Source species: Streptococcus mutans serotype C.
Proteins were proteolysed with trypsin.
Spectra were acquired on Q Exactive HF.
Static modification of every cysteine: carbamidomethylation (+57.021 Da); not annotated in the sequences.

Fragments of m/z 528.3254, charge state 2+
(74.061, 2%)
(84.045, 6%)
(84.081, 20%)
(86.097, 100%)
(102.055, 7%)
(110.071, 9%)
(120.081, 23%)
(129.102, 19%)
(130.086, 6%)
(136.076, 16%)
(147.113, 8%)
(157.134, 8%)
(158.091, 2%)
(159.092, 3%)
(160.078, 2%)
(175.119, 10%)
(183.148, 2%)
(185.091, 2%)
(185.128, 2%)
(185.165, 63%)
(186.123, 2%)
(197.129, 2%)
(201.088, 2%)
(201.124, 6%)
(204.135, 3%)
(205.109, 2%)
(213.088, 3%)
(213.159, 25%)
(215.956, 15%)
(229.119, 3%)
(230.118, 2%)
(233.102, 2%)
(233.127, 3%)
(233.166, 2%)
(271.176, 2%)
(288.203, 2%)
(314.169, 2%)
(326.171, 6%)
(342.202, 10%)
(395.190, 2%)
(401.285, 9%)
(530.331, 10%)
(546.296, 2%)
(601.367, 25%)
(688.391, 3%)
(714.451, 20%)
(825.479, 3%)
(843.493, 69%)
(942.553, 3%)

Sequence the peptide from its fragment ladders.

The precursor sits at m/z 528.3254 with charge 2+, so the neutral mass is 1054.636 Da.

y-ion series, C-terminus onward, starting at 19.018 (water plus a proton):
y1 175.119: +156.101 = R
y2 288.203: +113.084 = L/I
y3 401.285: +113.082 = L/I
y4 530.331: +129.046 = E
y5 601.367: +71.036 = A
y6 714.451: +113.084 = L/I
y7 843.493: +129.042 = E
y8 942.553: +99.060 = V
The gap from the last y ion to the whole peptide (MH+) is 113.09, which corresponds to L/I

b-ion series, N-terminus onward, starting at 1.007 (a proton):
b2 213.159: +212.152 = a gap that could be L/I + V
b3 342.202: +129.043 = E

Match = LVELAEIIR, mass (calc.) = 1054.639 Da. Note that the steps do not separate L from I.

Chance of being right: 99%
Peak labels: 175.119 y(1); 288.203 y(2); 401.285 y(3); 530.331 y(4); 601.367 y(5); 714.451 y(6); 843.493 y(7); 942.553 y(8); 213.159 b(2); 342.202 b(3); 158.091 y(1)-17; 271.176 y(2)-17; 825.479 y(7)-18; 185.165 a(2); 157.134 internal LA-28; 185.128 internal LA; 201.088 internal AE; 201.124 internal VE-28; 229.119 internal VE; 314.169 internal ELA; 84.045 Imm-E-18; 86.097 Imm-L/I; 102.055 Imm-E